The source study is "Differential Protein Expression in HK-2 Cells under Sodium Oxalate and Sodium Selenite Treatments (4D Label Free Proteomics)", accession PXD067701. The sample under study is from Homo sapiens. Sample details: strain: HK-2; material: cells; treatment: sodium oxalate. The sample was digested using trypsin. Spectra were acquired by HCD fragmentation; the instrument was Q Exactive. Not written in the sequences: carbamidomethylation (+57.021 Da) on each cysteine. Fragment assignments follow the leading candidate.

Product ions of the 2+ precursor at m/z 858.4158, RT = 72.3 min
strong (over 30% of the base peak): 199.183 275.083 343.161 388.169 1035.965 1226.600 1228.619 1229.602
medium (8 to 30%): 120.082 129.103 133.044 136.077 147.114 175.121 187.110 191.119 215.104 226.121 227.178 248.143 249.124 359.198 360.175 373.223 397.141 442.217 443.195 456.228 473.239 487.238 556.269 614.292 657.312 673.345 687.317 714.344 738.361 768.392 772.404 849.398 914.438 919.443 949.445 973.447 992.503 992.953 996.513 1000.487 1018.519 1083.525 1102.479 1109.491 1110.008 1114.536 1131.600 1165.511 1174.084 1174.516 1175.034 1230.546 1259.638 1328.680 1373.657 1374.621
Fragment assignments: immonium F 120.082, y1-H2O 129.103, y1 147.114, a2 187.110, b2 215.104, b3 343.161, y3 359.198, y4 473.239, y9-H2O²⁺ 556.269, y6 772.404, p-H2O²⁺ 849.398, y8 1000.487, y10 1226.600, y11 1373.657
Leading candidate: DVQFPENNWINPDK, 99%
Modified residues: none
Formula: C77H110N20O25
Monoisotopic mass: 1714.7951 Da
Precursor error: +12.8 ppm
Species: Homo sapiens
Order not shown by the fragments: D1-V2, P5-E6, W9-I10, P12-D13